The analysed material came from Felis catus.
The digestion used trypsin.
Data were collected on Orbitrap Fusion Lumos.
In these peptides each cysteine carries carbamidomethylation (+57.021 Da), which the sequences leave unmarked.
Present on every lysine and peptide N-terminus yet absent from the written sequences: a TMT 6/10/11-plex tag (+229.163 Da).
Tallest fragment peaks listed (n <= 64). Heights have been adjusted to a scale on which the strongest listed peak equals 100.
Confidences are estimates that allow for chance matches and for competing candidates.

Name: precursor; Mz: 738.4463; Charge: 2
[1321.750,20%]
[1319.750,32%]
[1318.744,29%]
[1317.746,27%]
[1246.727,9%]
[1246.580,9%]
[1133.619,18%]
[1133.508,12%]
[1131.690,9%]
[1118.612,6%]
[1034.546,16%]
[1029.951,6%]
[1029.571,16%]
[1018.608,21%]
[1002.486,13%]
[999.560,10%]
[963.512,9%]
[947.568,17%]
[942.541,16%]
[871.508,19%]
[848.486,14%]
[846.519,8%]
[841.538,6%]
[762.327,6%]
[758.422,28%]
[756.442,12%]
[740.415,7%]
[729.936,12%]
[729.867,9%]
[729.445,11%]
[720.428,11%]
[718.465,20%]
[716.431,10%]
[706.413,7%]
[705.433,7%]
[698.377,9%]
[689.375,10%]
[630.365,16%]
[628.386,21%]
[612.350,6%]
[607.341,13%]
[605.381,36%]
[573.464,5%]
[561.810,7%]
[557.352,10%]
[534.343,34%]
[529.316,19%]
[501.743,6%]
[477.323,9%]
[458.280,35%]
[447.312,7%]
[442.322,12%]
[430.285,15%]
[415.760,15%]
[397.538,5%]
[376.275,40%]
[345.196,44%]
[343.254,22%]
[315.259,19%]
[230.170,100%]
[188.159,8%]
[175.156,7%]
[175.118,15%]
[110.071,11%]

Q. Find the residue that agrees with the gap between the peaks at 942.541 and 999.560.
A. A gap of 57.019 fits glycine (G), residue mass 57.021.

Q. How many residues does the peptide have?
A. Peptide length = 10 residues.

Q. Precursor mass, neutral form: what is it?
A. The calculation (m/z − 1.00728) × 2 returns 1474.878 Da.

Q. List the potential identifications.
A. DIATQLAGTK, firm

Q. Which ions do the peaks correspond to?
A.
- tag ion, 230.17
- b1+, 345.20
- y1+, 376.28
- a2+, 430.29
- b2+, 458.28
- y2+, 477.32
- b3+, 529.32
- y3+, 534.34
- y4+, 605.38
- b4-H2O+, 612.35
- b4+, 630.37
- y5+, 718.47
- p-H2O++, 729.45
- p-NH3++, 729.94
- b5-H2O+, 740.42
- b5+, 758.42
- y6+, 846.52
- b6+, 871.51
- b7+, 942.54
- y7+, 947.57
- b8+, 999.56
- y8+, 1018.61
- y9+, 1131.69

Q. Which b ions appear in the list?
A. b1, b2, b3, b4, b5, b6, b7 and b8.

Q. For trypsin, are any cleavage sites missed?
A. It has none.

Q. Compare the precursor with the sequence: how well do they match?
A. Calc. m/z 738.4453, error +1.3 ppm.